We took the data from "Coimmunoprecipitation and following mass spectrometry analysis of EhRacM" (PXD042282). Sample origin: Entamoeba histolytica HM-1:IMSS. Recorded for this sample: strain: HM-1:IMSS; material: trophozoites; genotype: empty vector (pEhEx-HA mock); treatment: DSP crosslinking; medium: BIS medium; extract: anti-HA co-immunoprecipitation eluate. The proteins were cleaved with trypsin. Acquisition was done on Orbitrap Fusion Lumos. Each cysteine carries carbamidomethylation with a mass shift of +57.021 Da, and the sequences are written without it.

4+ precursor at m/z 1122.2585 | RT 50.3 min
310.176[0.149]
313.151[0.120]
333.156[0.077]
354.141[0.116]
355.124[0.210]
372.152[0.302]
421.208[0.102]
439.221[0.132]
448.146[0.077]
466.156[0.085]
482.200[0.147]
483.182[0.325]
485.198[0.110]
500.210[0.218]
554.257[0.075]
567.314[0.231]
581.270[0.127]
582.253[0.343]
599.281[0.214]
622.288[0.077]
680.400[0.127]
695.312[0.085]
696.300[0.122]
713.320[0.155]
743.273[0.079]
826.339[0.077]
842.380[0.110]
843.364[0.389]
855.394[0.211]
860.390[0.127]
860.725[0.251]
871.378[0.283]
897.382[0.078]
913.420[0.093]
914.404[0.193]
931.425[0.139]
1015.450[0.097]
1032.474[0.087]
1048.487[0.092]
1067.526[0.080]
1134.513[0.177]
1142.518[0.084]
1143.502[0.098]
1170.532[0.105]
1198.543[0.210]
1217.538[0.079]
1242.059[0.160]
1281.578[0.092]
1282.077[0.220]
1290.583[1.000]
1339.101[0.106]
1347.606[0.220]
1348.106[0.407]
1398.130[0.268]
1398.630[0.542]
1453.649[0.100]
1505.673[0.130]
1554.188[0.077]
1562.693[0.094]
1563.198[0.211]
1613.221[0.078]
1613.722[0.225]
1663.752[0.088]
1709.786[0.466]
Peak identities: {"310.176": "y2", "439.221": "y3", "567.314": "y4", "680.400": "y5", "1067.526": "y8", "1709.786": "y14", "855.394": "y14^2", "1048.487": "y17^2", "1134.513": "y19^2", "1198.543": "y21^2", "1242.059": "y22^2", "1290.583": "y23^2", "860.725": "y23^3", "1347.606": "y24^2", "1398.130": "y25^2", "1505.673": "y27^2", "1562.693": "y28^2", "1613.221": "y29^2", "1663.752": "y30^2", "372.152": "b3", "500.210": "b4", "599.281": "b5", "713.320": "b6", "860.390": "b7", "931.425": "b8", "1032.474": "b9", "421.208": "y3-18", "1281.578": "y23-18^2", "1282.077": "y23-17^2", "1339.101": "y24-17^2", "1453.649": "y26-17^2", "1554.188": "y28-17^2", "354.141": "b3-18", "355.124": "b3-17", "482.200": "b4-18", "483.182": "b4-17", "581.270": "b5-18", "582.253": "b5-17", "695.312": "b6-18", "696.300": "b6-17", "842.380": "b7-18", "843.364": "b7-17", "913.420": "b8-18", "914.404": "b8-17", "1015.450": "b9-17", "1142.518": "b10-18", "1143.502": "b10-17", "313.151": "TNP internal", "333.156": "NFA internal", "485.198": "PSGAGD internal", "1348.106": "y24^2 M+1", "1398.630": "y25^2 M+1", "1563.198": "y28^2 M+1", "1613.722": "y29^2 M+1"}
Likeliest peptide: QNEQVNFATQTTNSQTNPSGAGDEEKPNTSNEEEEIKEYK, probability 99%
Monoisotopic mass: 4484.9964 Da
Mass error: +1.9 ppm
Matched intensity: 91%
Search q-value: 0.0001
From protein: Protein YIPF (EHI_002670, C4MBB0)
Order not shown by the fragments: Q1-E3, S14-Q15, G20-A21, G22-D23, E24-K26, P27-E32, Y39-K40